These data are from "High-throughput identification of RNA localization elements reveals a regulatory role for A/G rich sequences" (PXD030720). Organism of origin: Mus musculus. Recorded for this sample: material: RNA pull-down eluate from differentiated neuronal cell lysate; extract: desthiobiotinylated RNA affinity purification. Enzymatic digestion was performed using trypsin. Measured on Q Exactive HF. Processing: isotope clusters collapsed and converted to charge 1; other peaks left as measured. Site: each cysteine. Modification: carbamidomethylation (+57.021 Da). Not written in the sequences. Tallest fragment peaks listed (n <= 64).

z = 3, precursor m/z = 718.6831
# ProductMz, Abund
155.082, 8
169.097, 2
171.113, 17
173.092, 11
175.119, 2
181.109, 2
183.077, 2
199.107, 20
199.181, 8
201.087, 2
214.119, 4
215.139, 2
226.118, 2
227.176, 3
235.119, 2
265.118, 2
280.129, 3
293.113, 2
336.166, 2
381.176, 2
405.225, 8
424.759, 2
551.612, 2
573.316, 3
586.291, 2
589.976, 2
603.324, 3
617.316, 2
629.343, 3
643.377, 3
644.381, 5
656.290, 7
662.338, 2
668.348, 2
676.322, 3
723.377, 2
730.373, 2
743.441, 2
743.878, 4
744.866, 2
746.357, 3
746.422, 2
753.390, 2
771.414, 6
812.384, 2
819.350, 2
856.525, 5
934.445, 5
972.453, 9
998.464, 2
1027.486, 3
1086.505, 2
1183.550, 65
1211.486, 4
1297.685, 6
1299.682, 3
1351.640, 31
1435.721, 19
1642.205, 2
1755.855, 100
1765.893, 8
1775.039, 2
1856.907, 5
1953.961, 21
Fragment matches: [(155.08, "internal PG"), (169.10, "internal AP"), (171.11, "internal VA"), (173.09, "a2"), (175.12, "y1"), (183.08, "b2-H2O"), (199.11, "internal PT"), (201.09, "b2"), (226.12, "internal APG"), (235.12, "internal HP"), (280.13, "b3-H2O"), (381.18, "b4-H2O"), (405.23, "internal PVAH"), (573.32, "internal PVAHPA"), (603.32, "internal PTPVAH"), (617.32, "y4"), (676.32, "y12++"), (746.36, "y5"), (972.45, "y7"), (1086.51, "y9"), (1183.55, "y10"), (1351.64, "y12"), (1755.86, "y16"), (1856.91, "y17"), (1953.96, "y18")]
Call: EAPTPVAHPAPGGPEEQWQR 99%
Chemical formula: C95H140N28O30
Theoretical neutral mass: 2153.0290 Da
Bond coverage: 10 of 19
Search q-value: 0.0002
Protein match: Zinc finger protein 512B (Zfp512b, B7ZCR6)
Protein positions: 460-479
Precursor neutral mass: 2153.027 Da